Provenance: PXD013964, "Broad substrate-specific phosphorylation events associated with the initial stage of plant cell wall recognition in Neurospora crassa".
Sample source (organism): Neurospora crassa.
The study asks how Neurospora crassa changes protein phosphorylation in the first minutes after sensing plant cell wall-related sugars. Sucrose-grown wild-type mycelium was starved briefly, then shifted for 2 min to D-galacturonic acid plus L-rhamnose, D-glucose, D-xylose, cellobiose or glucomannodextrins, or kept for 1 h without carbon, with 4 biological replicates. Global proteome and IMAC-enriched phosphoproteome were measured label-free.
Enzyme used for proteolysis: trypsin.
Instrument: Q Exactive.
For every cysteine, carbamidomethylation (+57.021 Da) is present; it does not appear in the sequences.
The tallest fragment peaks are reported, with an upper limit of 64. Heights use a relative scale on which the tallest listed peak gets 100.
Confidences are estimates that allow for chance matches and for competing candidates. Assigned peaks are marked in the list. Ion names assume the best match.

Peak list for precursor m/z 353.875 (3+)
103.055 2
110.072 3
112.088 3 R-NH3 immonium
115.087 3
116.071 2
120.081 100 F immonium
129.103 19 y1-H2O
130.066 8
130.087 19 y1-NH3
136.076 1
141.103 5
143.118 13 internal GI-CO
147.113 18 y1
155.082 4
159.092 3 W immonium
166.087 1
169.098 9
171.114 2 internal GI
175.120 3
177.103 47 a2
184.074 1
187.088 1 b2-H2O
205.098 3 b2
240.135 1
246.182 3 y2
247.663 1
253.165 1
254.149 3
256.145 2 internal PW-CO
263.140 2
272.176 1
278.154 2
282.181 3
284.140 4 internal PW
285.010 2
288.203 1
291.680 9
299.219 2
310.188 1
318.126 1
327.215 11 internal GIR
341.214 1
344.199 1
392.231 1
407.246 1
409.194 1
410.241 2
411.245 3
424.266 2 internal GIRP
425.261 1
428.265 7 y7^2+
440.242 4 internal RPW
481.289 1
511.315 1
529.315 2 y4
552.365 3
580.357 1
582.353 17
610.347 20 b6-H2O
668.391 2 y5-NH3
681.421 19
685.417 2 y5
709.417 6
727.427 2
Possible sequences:
* GFGIRPWVK (confidence 0.99)
Modified residues: none; Elemental formula: C52H78N14O10; Observed mass: 1058.603 Da